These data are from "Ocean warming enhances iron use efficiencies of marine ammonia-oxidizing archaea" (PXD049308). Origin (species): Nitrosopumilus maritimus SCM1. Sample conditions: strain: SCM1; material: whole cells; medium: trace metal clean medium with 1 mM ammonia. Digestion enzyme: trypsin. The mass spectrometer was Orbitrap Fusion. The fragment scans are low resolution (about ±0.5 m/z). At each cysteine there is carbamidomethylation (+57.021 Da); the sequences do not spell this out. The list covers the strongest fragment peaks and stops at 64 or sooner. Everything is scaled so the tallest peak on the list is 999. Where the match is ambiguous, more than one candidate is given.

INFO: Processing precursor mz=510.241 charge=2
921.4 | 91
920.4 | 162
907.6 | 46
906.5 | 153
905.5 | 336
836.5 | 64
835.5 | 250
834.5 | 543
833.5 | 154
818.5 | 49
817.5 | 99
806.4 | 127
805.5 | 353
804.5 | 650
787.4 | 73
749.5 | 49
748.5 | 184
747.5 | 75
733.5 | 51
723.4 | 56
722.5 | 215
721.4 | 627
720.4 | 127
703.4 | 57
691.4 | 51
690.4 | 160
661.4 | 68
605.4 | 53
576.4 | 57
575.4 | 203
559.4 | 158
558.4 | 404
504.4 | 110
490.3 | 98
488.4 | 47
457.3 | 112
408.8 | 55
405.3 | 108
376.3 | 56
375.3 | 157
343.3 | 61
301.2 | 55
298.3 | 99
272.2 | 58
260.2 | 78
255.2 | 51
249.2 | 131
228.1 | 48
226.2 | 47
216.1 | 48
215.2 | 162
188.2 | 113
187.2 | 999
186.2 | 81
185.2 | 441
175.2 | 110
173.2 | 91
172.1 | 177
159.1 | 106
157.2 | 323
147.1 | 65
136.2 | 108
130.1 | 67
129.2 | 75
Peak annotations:
| m/z | ion |
|---|---|
| 147.1 | y1 +K |
| 375.3 | y3 +PM |
| 490.3 | y4 +D |
| 605.4 | y5 +D |
| 720.4 | y6 +D |
| 833.5 | y7 +I |
| 920.4 | y8 +S |
| 187.2 | b2 +VS |
| 129.2 | y1-H2O |
| 260.2 | y2-H2O |
| 703.4 | y6-NH3 |
| 159.1 | a2 |
| 272.2 | a3 |
| 376.3 | y3+i |
| 921.4 | y8+i |
Peptide: VSIDDDPMK - very high, 99%
Molecular formula: C42H70N10O17S
Share of listed intensity explained: 23%
Backbone bonds with an ion: 7 of 8
Protein match: DSBA oxidoreductase (Nmar_1658, A9A1N9)
Residues: 80-88
Species: Nitrosopumilus maritimus
Stretches of unproven order: P7-M8